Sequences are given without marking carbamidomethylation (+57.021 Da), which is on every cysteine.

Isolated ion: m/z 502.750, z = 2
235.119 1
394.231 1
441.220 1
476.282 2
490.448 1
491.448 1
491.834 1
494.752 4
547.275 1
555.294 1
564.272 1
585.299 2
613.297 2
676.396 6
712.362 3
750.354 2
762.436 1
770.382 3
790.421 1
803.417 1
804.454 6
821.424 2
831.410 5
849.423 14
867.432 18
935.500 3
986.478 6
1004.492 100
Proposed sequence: HPK[+86.0368]DWVH
Conf.: fairly confident, 90%
Chemical formula: C47H65N13O12; Explained intensity: 79%; Backbone bonds with an ion: 5 of 6; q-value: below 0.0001; Protein match: Oxygen-dependent coproporphyrinogen-III oxidase, mitochondrial (Cpox, P36552); Species: Mus musculus; Stretches of unproven order: K3-D4
Marked peaks: {"y3": 441.220, "y5": 770.382, "y6": 867.432, "b2": 235.119, "b4": 564.272, "b5": 750.354, "b6": 849.423, "b6-H2O": 831.410, "a6": 821.424, "p": 1004.492, "PK[+86.0368]DW internal": 613.297, "PK[+86.0368]DWV internal": 712.362}

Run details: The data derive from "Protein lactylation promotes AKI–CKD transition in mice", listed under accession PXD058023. Derived from Mus musculus. Recorded for this sample: material: kidney. Cleaved with trypsin. The mass spectrometer was timsTOF Pro. The peak lists were processed by MaxQuant, which moves fragments of known charge to their 1+ m/z.